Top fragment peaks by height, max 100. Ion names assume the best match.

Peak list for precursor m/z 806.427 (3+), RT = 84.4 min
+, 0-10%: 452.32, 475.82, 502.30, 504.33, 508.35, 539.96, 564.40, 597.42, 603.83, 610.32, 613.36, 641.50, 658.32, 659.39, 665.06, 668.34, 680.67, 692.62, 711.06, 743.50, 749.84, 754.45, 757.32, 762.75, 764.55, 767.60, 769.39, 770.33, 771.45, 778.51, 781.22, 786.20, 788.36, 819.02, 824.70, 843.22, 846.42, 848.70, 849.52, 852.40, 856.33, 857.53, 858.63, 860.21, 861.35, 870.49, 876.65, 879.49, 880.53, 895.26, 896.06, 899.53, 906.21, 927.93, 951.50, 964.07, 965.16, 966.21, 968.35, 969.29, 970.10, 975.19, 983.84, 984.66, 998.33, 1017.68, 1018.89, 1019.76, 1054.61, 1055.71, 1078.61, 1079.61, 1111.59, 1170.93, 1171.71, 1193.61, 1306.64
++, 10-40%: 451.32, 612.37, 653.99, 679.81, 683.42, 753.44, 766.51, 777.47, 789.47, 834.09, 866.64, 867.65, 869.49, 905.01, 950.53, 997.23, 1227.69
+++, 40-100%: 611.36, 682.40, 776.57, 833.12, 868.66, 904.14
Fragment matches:
y1 +K[+304.2071]	451.32
y2 +C[+57.0215]	611.36
y3 +A	682.40
y4 +A	753.44
y5 +L	866.64
y7 +NM	1111.59
y12^2	770.33
b4	766.51
b5 +I	879.49
b6 +A	950.53
b8 +GA	1078.61
b9 +D	1193.61
b10 +I	1306.64
b10^2	653.99
b11^2 +N	711.06
b12^2 +M	776.57
b13^2 +L	833.12
b14^2 +A	868.66
b15^2 +A	904.14
y1 13C	452.32
y2 13C	612.37
y3 13C	683.42
y4 13C	754.45
b4 13C	767.60
b5 13C	880.53
b6 13C	951.50
b8 13C	1079.61
Ranking:
1. [+304.2071]-PGC[+57.0215]FIAGADINMLAAC[+57.0215]K[+304.2071]	secure, 99%
Mods: a TMTpro tag on the N-terminus, carbamidomethylation on C3, carbamidomethylation on C16 and a TMTpro tag on K17 | Chemical formula: C93[13C]14H175N23[15N]4O29S3 | Monoisotopic mass: 2416.2562 Da | Explained intensity: 59% | Neutral mass: 2416.259 Da | Residues whose order the peaks leave open: P1-F4, G7-A8

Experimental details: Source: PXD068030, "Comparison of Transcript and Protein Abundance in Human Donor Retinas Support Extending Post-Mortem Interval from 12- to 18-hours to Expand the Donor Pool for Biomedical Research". The material is from Homo sapiens. Experimental condition: material: retina (macular punch inferior to fovea); mixed in multiplex: post-mortem interval 12 h and 18 h, 7 donors; fraction: high pH fraction 32% acetonitrile. Digested with trypsin. Instrument: Orbitrap Eclipse; fragmentation: CID. MS2 resolution: low (0.5 m/z tolerance).